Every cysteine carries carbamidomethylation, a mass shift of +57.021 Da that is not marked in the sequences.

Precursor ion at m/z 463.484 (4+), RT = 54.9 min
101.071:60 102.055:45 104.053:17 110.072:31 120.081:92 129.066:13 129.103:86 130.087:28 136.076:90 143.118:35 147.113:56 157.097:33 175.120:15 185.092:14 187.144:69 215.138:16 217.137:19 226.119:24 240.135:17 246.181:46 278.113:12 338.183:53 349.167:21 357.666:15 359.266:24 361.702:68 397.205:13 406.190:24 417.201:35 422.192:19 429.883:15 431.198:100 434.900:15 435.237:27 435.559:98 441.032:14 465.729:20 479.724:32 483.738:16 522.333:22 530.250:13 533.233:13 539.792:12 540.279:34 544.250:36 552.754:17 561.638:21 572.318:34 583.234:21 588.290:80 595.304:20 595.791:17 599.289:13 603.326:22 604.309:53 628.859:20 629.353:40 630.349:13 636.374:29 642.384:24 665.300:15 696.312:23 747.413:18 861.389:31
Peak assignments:
immonium Q 101.071
immonium E 102.055
immonium H 110.072
immonium F 120.081
y1-H2O 129.103
y1-NH3 130.087
immonium Y 136.076
y1 147.113
y2 246.181
b6++ 357.666
y3 359.266
b7-H2O++ 422.192
b7++ 431.198
b8++ 479.724
y4 522.333
b9++ 544.250
b5 599.289
y5 636.374
b11++ 665.300
b6-H2O 696.312
y6-NH3 747.413
b7 861.389
Putative peptide: HFKGEDFPEQNYIVK [99%]
Modifications: none
Chemical formula: C86H123N21O25
Neutral mass: 1849.907 Da
Residues the ladder does not order: H1-E5

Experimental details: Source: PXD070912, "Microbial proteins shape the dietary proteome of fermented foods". Recorded for this sample: material: tempeh; extract: SDS lysate, S-Trap tryptic peptides. The proteins underwent trypsin digestion. Precursors were fragmented using HCD; instrument: Orbitrap Exploris 480.